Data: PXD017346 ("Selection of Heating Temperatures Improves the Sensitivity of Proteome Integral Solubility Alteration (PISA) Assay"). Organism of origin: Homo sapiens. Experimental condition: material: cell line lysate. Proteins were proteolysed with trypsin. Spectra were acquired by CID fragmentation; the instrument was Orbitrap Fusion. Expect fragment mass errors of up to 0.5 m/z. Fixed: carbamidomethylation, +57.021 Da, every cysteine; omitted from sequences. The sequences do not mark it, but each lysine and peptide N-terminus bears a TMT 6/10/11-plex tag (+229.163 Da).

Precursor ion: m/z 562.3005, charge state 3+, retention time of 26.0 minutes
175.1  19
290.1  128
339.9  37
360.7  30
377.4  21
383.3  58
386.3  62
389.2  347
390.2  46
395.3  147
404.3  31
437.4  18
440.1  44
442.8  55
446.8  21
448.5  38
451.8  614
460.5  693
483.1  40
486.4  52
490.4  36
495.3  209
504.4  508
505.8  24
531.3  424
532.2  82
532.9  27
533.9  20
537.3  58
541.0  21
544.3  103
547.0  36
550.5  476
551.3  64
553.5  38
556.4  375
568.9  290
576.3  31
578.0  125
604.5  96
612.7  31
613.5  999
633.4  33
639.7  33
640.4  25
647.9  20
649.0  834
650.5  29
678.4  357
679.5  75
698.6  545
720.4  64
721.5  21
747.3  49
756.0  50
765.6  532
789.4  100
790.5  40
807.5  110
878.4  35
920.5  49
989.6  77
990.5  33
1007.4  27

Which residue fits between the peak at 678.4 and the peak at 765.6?
Gap of 87.2 observed, consistent with residue mass 87.0 for serine (S).

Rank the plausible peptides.
FAQGSSLSFAAVDR
Reliability: 99%
Runners-up: n/a

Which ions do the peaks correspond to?
613.5 (b10++); 649.0 (b11++); 460.5 (y4 or b7++); 451.8 (b7-H2O++); 698.6 (b12++); 765.6 (y7); 504.4 (b8++); 531.3 (y5); 556.4 (precursor-H2O+++); 678.4 (y6); 389.2 (y3); 568.9 (b9-H2O++); 495.3 (b8-H2O++); 290.1 (y2); 578.0 (b9++); 807.5 (b6); 789.4 (b6-H2O); 604.5 (b10-H2O++); 532.2 (y5 iso1); 989.6 (b8-H2O); 679.5 (y6 iso1); 720.4 (b5); 383.3 (y7++); 756.0 (b13++); 920.5 (b7); 390.2 (y3 iso1); 878.4 (y8); 633.4 (b4); 990.5 (b8-H2O iso1); 576.3 (b3); 1007.4 (b8); 377.4 (b1); 721.5 (b5 iso1); 175.1 (y1)